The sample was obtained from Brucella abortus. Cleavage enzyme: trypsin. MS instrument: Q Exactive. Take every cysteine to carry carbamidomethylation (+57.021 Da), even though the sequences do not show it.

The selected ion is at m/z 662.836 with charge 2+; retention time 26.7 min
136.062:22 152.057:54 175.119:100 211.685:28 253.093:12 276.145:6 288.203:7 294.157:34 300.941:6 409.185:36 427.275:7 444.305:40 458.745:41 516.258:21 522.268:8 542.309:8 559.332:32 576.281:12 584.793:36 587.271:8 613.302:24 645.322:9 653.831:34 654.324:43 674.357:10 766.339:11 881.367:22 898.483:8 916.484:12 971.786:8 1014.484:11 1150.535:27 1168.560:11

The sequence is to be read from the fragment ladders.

Since the precursor at m/z 662.836 has charge 2+, its neutral mass is 1323.657 Da.

y ions in order from the C-terminus, measured from water plus a proton (19.018):
y1 175.119: +156.101 = R
y3 444.305: +269.186 = tentatively L/I + R, order unknown
y4 559.332: +115.027 = D
y5 674.357: +115.025 = D
y7 916.484: +242.127 = tentatively E + L/I, or K + N, order unknown
y9 1168.560: +252.076 = tentatively D + H, order unknown
Taking the last y ion from MH+ leaves 156.10 = tentatively R, or G + V, order unknown

Take a proton (1.007) as the start and read the b series from the N-terminus:
b 294.157: +293.150 = tentatively H + R, order unknown
b 409.185: +115.028 = D
b 522.268: +113.083 = L/I
b 766.339: +244.071 = tentatively D + E, or M(+15.99) + P, order unknown
b 881.367: +115.028 = D
b 1150.535: +269.168 = tentatively L/I + R, order unknown
What remains between the final b ion and the whole peptide (MH+, less water)? 156.12 = R

Across the two ladders, b 294.157 to the complement of y 1168.560: 137.04 = H
Across the two ladders, b 522.268 to the complement of y 674.357: 129.05 = E

Combined: <156.10>HDLEDD<269.168>R. These steps give only the mass of each gap. Any L could be I.

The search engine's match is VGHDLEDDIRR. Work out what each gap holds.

The gap of 156.10 is VG, calculated 156.090.
The gap of 269.168 is IR, calculated 269.185.
Peptide mass: 1323.653 Da (calculated).

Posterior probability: 0.99
Peaks accounted for: 175.119: y1; 654.324: precursor-NH3^2; 458.745: y7^2; 444.305: y3; 584.793: y9^2; 409.185: b4; 294.157: b3; 653.831: precursor-H2O^2; 559.332: y4; 1150.535: b10; 613.302: y10^2; 881.367: b8; 516.258: y8^2; 576.281: y9-NH3^2; 253.093: int(HD); 916.484: y7; 766.339: b7; 1168.560: y9; 1014.484: y8-NH3; 674.357: y5; 522.268: b5; 542.309: y4-NH3; 898.483: y7-H2O; 427.275: y3-NH3; 276.145: b3-H2O